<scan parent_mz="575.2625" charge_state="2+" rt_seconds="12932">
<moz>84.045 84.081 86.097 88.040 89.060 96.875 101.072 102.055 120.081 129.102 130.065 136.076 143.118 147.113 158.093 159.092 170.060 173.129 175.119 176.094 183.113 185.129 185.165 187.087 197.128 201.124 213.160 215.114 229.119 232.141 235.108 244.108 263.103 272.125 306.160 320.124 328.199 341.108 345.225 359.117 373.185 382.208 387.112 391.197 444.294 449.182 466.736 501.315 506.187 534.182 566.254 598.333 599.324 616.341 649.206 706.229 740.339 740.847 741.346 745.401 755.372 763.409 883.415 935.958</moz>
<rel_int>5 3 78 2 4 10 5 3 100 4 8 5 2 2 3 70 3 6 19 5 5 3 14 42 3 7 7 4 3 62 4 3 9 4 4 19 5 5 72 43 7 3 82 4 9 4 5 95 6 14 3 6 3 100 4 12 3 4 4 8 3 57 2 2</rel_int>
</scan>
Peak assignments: y6 (616.341) | immonium F (120.081) | y5 (501.315) | b3 (387.112) | immonium L/I (86.097) | y3 (345.225) | immonium W (159.092) | y2 (232.141) | y7 (763.409) | a3 (359.117) | int. FDG (320.124) | y1 (175.119) | int. VI-CO (185.165) | b4 (534.182) | b6 (706.229) | int. FD (263.103) | y4 (444.294) | y7-H2O (745.401) | int. VI (213.160) | y6-H2O (598.333) | a4 (506.187) | y3-NH3 (328.199) | y8-NH3²⁺ (466.736) | b5 (649.206) | y2-NH3 (215.114) | int. FD-CO (235.108) | int. DGV (272.125) | int. WFD (449.182) | y7²⁺ (382.208) | int. GW (244.108) | y1-NH3 (158.093) | parent-H2O²⁺ (566.254) | immonium D (88.040)
Proposed peptide: C[Pyro-carbamidomethyl]GWFDGVIGR (70%)
Measured neutral mass: 1148.510 Da

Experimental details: The sample: organism: Synechococcus; treatment: cyanophage infection. The enzyme used for digestion was trypsin. Instrument used: Q Exactive. Fragmentation used: HCD.